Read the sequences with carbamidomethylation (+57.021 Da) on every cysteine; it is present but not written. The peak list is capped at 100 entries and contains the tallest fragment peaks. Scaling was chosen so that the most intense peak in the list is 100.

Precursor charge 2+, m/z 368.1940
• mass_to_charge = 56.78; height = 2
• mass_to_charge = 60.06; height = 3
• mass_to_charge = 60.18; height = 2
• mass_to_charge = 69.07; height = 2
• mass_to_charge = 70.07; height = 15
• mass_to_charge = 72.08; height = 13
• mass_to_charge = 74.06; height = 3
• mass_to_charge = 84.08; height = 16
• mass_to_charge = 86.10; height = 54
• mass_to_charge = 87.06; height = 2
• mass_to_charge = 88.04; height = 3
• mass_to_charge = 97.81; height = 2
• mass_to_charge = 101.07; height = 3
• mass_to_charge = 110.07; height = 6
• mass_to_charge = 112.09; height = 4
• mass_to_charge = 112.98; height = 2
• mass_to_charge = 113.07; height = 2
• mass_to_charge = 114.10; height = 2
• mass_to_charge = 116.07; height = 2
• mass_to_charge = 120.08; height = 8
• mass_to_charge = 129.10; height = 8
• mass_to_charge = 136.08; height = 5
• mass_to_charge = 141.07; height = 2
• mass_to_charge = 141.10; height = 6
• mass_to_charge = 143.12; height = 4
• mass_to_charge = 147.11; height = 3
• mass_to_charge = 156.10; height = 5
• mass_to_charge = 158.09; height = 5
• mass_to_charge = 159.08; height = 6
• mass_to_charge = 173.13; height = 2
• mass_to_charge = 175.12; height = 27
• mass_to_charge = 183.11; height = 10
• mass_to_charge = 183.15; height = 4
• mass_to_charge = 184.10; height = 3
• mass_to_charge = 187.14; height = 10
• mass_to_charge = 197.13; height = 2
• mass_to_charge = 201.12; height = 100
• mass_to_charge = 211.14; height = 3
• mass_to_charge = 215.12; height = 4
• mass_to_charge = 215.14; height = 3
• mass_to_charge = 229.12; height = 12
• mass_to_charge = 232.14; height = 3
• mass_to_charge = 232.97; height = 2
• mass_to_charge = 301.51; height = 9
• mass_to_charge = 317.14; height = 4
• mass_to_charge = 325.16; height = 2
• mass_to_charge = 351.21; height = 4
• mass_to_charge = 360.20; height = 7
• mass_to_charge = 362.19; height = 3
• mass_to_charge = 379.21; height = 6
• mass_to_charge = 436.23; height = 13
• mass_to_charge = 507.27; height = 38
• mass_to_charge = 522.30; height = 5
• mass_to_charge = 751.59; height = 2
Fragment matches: 175.12 (y1+) | 232.14 (y2+) | 379.21 (y3+) | 436.23 (y4+) | 507.27 (y5+) | 229.12 (b2+) | 158.09 (y1-NH3+) | 215.12 (y2-NH3+) | 362.19 (y3-NH3+) | 88.04 (a1+) | 201.12 (a2+) | 86.10 (immonium L/I) | 112.09 (immonium R-NH3) | 120.08 (immonium F)
Call: DLAGFGR
Est. probability: 99%
Alternatives: -
Chemical formula: C32H50N10O10
Calculated mass: 734.3711 Da
Mass error: +3.1 ppm
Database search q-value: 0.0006
Source protein: 5-oxoprolinase subunit A (pxpA, A0ABY6IHA5)
Species: Streptomyces peucetius
Precursor neutral mass: 734.373 Da

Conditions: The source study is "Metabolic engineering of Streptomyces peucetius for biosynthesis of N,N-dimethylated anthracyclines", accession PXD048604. The specimen is from Streptomyces peucetius subsp. caesius. Protein digestion was performed with trypsin. Peptides were fragmented with HCD and the spectra were recorded on Q Exactive HF.